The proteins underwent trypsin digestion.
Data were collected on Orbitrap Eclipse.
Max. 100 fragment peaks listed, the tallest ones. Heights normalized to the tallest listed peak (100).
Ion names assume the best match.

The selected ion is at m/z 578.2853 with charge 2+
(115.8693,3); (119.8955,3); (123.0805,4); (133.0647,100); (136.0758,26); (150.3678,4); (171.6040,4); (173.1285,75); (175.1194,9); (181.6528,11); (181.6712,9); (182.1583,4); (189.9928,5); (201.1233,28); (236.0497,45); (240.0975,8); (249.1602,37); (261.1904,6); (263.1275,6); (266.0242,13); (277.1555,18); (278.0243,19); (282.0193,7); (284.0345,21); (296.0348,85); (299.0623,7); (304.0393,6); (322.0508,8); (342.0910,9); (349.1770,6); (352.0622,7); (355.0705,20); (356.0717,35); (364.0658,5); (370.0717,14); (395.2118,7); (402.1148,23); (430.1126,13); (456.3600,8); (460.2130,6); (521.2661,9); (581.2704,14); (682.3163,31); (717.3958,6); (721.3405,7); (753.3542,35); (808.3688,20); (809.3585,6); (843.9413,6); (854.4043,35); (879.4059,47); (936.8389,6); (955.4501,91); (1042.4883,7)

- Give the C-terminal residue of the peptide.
  Arginine (R)

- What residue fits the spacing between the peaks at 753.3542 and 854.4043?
  That is a gap of 101.0501, so it matches threonine (T) (residue mass 101.0477).

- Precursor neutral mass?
  Evaluating 2 × (m/z − 1.00728) gives 1154.556 Da.

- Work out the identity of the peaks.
  175.12 is y1 +R, 581.27 is y5, 682.32 is y6 +T, 753.35 is y7 +A, 854.40 is y8 +T, 955.45 is y9 +T, 201.12 is b2 +TV, 173.13 is a2, 136.08 is Y immonium

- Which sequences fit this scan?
  TVTTATGEGYR (0.99)